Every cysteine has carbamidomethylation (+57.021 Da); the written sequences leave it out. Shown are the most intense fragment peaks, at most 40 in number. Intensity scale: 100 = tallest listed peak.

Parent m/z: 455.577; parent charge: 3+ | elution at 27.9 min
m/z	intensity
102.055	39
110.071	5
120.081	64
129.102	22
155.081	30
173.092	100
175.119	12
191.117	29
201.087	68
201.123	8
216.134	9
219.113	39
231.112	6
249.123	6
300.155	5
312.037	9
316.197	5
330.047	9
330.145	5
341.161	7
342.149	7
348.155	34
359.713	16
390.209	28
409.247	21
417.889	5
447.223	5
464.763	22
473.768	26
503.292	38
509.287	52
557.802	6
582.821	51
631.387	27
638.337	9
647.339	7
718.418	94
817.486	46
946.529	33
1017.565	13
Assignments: 631.387 y(5), 316.197 y(5)++, 1017.565 y(8) +EKE, 509.287 y(8)++, 647.339 y(10)++ +FQ[Deamidated], 219.113 b(2) +AF, 348.155 b(3) +Q[Deamidated], 129.102 y(1)-H2O, 216.134 y(2)-H2O, 638.337 y(10)-H2O++, 330.145 b(3)-H2O, 191.117 a(2), 102.055 E immonium, 120.081 F immonium
Peptide: AFQ[Deamidated]EKEQLRSK
Chance of being right: 55%
Measured neutral mass: 1363.709 Da

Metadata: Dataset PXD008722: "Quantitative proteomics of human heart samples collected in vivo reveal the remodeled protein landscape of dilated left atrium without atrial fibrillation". Origin (species): Homo sapiens. Recorded for this sample: material: right atrium biopsy; clinical group: mitral valve regurgitation; fraction: 9. Digestion of the proteins employed trypsin. The peptide ions were fragmented by HCD; the mass spectrometer was Q Exactive.